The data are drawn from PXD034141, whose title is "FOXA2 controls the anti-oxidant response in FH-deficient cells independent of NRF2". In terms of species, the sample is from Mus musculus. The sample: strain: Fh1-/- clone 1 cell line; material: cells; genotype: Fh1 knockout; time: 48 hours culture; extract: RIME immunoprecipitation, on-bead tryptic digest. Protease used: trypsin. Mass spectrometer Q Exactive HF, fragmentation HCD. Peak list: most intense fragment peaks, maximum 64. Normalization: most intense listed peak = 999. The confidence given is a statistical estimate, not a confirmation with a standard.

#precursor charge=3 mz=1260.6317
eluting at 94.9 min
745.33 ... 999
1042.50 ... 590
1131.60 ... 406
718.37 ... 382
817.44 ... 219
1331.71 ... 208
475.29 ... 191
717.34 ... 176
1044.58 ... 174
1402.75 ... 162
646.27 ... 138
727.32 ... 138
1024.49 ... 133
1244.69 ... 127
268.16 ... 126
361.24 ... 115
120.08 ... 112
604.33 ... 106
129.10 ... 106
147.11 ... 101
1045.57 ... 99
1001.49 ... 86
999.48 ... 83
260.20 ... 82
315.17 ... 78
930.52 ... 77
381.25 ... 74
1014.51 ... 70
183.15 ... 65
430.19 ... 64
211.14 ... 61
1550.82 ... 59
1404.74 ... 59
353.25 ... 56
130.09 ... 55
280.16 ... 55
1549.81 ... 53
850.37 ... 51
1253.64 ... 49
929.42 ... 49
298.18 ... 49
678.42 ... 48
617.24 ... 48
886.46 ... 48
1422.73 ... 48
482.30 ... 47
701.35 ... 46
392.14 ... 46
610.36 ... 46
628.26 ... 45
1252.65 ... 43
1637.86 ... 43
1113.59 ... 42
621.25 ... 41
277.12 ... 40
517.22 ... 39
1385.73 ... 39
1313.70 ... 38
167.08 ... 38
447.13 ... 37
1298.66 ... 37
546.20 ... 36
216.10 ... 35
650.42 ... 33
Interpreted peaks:
m/z 147.11: y1
m/z 260.20: y2
m/z 361.24: y3
m/z 475.29: y4
m/z 604.33: y5
m/z 718.37: y6
m/z 817.44: y7
m/z 930.52: y8
m/z 1044.58: y9
m/z 1131.60: y10
m/z 1244.69: y11
m/z 1331.71: y12
m/z 1402.75: y13
m/z 1549.81: y14
m/z 315.17: b3
m/z 430.19: b4
m/z 517.22: b5
m/z 646.27: b6
m/z 745.33: b7
m/z 929.42: b9
m/z 1042.50: b10
m/z 1252.65: b12
m/z 1422.73: b14
m/z 129.10: y1-H2O
m/z 130.09: y1-NH3
m/z 701.35: y6-NH3
m/z 1113.59: y10-H2O
m/z 1313.70: y12-H2O
m/z 1385.73: y13-NH3
m/z 628.26: b6-H2O
m/z 727.32: b7-H2O
m/z 1024.49: b10-H2O
m/z 1404.74: b14-H2O
m/z 717.34: a7
m/z 1014.51: a10
m/z 183.15: int(LP-CO)
m/z 211.14: int(LP)
m/z 216.10: int(NT)
m/z 268.16: int(PLG)
m/z 277.12: int(FE)
m/z 280.16: int(PSL-H2O)
m/z 298.18: int(PSL)
m/z 381.25: int(LPLG)
m/z 392.14: int(FED)
m/z 447.13: int(DDSE)
m/z 482.30: int(PLGLT)
m/z 120.08: imm F
m/z 1550.82: y14 13C
ID: KADDSEVPSLPLGLTGAFEDTSFASLSNLVNENTLK
Estimated confidence: 0.99
Elemental formula: C165H263N41O60
Mass error: -1.5 ppm
Share of listed intensity explained: 88%
Cleavages seen: 23 of 35
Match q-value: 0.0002
Protein match: ATP-dependent RNA helicase DDX18 (Ddx18, Q8K363)
Position in protein: 147-182
Precursor neutral mass: 3778.873 Da